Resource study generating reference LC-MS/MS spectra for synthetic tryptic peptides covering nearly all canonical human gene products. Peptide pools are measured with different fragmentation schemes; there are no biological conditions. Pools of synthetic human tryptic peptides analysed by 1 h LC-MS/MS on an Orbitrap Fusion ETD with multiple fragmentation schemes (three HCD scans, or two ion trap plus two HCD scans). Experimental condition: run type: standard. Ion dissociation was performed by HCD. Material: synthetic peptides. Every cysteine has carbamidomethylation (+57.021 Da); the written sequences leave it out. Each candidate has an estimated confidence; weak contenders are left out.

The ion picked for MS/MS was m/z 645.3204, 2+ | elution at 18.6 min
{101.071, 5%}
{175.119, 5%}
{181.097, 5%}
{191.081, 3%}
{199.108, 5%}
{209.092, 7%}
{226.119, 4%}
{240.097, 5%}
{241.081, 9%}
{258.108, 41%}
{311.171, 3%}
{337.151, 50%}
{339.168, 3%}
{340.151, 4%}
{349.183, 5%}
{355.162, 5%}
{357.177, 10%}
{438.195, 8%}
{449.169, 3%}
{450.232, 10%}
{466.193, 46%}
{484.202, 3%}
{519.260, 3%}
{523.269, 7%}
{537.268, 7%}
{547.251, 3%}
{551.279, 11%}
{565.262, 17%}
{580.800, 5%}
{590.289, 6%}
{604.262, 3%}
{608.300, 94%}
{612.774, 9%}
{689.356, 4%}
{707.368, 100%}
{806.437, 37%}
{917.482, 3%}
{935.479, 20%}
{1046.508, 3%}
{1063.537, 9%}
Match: EPQEVVGTTSSR [99%]
Chemical formula: C52H88N16O22 | Precursor error: +0.3 ppm | Bonds covered: 10 of 11 | Observed mass: 1288.626 Da
Assigned peaks: y7 707.368 | y6 608.300 | b3-H2O 337.151 | b4-H2O 466.193 | int QE 258.108 | y8 806.437 | y9 935.479 | b5-H2O 565.262 | y5 551.279 | y4 450.232 | int QEV 357.177 | y10 1063.537 | y10-H2O 2+ 523.269 | b2-H2O 209.092 | y6-H2O 590.289 | y3 349.183 | y11 2+ 580.800 | immonium Q 101.071 | y1 175.119 | b3 355.162 | int QE-H2O 240.097 | a2 199.108 | y7-H2O 689.356 | int PQ 226.119 | b4 484.202 | int QEV-H2O 339.168 | y10-NH3 1046.508